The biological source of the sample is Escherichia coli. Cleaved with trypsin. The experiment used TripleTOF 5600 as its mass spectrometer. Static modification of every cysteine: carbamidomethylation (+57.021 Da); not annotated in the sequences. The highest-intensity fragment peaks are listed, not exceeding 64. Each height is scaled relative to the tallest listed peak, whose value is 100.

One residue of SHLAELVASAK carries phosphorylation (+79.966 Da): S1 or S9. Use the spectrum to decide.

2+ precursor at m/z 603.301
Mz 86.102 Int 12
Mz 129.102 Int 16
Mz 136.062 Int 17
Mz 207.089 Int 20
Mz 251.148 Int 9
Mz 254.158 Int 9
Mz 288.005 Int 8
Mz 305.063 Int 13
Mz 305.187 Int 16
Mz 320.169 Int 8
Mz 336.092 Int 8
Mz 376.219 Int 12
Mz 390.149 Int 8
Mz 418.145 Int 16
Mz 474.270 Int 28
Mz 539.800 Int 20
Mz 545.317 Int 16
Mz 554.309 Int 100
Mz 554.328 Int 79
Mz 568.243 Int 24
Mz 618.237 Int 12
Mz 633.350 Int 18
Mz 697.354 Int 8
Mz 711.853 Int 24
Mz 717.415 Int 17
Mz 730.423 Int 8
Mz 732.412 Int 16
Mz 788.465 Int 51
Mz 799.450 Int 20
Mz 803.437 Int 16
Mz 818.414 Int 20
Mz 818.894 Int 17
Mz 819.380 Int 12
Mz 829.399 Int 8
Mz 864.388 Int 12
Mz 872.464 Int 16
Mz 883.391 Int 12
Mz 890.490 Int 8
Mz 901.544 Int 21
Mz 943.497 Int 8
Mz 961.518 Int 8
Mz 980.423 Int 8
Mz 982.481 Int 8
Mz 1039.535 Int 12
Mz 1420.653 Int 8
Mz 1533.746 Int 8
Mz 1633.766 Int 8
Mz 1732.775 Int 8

There is a fit between y7 at 717.415, y8 at 788.465 and y9 at 901.544 and S1, and none between y7 at 717.415, y8 at 788.465 and y9 at 901.544 and S9. With the modification at S1, the peptide reads S(+79.97)HLAELVASAK.

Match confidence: 99%
Labelled peaks:
- 129.102: y1-18
- 207.089: b2-98
- 305.063: b2
- 305.187: y3
- 320.169: b3-98
- 376.219: y4
- 390.149: a3
- 418.145: b3
- 554.309: prec-98^2
- 618.237: b5
- 633.350: b6-98
- 717.415: y7
- 732.412: b7-98
- 788.465: y8
- 803.437: b8-98
- 883.391: b8-18
- 890.490: b9-98
- 901.544: y9
- 961.518: b10-98